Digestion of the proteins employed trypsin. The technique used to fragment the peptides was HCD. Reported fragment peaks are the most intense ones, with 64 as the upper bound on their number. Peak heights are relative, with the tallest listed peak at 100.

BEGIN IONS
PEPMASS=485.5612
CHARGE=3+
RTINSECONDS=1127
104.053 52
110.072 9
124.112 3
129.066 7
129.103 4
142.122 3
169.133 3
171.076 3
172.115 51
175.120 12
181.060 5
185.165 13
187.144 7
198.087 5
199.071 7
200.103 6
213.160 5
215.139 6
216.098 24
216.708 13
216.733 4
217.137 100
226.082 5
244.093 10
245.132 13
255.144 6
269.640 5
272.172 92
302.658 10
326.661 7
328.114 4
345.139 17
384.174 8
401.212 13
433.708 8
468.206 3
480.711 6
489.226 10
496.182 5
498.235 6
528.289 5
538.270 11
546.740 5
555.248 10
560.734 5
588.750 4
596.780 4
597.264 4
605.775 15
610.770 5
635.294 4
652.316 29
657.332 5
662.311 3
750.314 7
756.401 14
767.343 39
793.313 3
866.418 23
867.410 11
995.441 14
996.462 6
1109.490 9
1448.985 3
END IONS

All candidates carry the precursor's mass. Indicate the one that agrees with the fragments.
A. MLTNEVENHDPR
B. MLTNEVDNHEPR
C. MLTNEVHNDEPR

B. Matching b and y ions: 13 for A, 18 for B and 14 for C.

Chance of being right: 0.99
Ions assigned:
| m/z | ion |
|---|---|
| 104.053 | Imm-M |
| 110.072 | Imm-H |
| 175.120 | y_1 |
| 187.144 | int. LT-CO |
| 198.087 | int. TN-H2O |
| 215.139 | int. LT |
| 216.098 | int. TN |
| 217.137 | a_2 |
| 226.082 | int. NE-H2O |
| 244.093 | int. NE |
| 245.132 | b_2 |
| 255.144 | y_2-NH3 |
| 269.640 | y_4++ |
| 272.172 | y_2 |
| 326.661 | y_5++ |
| 345.139 | int. TNE |
| 384.174 | y_6++ |
| 401.212 | y_3 |
| 433.708 | y_7++ |
| 489.226 | y_8-H2O++ |
| 498.235 | y_8++ |
| 538.270 | y_4 |
| 546.740 | y_9-NH3++ |
| 555.248 | y_9++ |
| 596.780 | y_10-H2O++ |
| 597.264 | y_10-NH3++ |
| 605.775 | y_10++ |
| 635.294 | y_5-NH3 |
| 652.316 | y_5 |
| 662.311 | y_11++ |
| 750.314 | y_6-NH3 |
| 767.343 | y_6 |
| 866.418 | y_7 |
| 995.441 | y_8 |
| 1109.490 | y_9 |